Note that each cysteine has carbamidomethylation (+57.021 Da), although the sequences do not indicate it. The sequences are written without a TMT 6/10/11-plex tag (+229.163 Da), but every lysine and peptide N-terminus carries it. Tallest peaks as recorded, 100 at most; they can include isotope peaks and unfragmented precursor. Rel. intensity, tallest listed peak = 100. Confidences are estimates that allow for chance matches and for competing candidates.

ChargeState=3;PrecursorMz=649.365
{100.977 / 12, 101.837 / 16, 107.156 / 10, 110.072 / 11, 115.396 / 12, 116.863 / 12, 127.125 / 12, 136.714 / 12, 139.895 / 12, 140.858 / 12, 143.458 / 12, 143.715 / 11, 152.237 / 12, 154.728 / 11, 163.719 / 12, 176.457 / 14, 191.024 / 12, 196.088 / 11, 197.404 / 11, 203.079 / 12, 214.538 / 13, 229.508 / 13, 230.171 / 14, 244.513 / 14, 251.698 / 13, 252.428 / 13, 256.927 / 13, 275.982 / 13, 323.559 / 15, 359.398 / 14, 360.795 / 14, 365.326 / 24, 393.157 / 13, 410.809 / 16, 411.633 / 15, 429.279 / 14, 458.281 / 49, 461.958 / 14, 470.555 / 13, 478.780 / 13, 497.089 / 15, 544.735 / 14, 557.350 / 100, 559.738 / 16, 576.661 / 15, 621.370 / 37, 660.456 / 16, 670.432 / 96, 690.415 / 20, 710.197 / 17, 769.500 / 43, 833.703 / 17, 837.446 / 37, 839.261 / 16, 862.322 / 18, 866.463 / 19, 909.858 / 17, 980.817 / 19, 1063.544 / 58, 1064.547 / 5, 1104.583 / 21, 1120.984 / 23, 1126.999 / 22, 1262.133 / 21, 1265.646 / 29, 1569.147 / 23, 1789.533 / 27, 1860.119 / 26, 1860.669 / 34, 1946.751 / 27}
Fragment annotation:
y5 621.370
y7 +TD 837.446
y9 +PE 1063.544
b2 +ID 458.281
b3 +V 557.350
b4 +I 670.432
b5 +V 769.500
tag ion 230.171
tag reporter 127.125
y9 iso1 1064.547
First choice: IDVIVNPETDGIIYR (almost certain)
Modified residues: only the fixed ones
Elemental formula: C85[13C]4H145N20[15N]O27
Monoisotopic mass: 1945.0723 Da
Explained intensity: 32%
Protein match: Ig-like domain-containing protein (MGAL_10B059468, A0A8B6BXG5)
Species: Mytilus galloprovincialis
Neutral mass: 1945.073 Da

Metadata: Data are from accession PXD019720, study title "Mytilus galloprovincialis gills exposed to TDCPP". Sample origin: Mytilus galloprovincialis. The sample: run type: fraction series; material: gills; mixed conditions: control, solvent control (acetone) and TDCPP 10 µg/L at 7 and 28 days; extract: high pH reversed-phase peptide fraction; fraction: fraction 4. The proteins had been digested by trypsin. Instrument: LTQ Orbitrap Elite.